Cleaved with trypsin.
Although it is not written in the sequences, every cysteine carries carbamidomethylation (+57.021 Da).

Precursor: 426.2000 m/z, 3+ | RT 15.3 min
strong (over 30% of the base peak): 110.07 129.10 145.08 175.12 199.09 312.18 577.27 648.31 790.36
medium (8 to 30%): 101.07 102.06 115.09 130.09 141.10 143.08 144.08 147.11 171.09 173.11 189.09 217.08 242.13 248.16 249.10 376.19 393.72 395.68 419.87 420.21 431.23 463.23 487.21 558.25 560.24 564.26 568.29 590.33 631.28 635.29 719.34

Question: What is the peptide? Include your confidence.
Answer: AASEQAAANSNSR (0.99)

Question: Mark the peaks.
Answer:
mz,ion
175.12,y1+
577.27,y5+
648.31,y6+
115.09,a2+
463.23,y4+
631.28,y6-NH3+
101.07,Imm-Q
102.06,Imm-E
719.34,y7+
143.08,b2+
560.24,y5-NH3+
558.25,b6+
487.21,b5+

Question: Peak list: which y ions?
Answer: y1, y4, y5, y6 and y7.

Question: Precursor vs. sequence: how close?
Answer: The deviation from the calculated m/z of 426.2007 is -1.7 ppm.

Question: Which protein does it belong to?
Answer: Lipase maturation factor 2 (Lmf2, Q8C3X8), residues 681 to 693.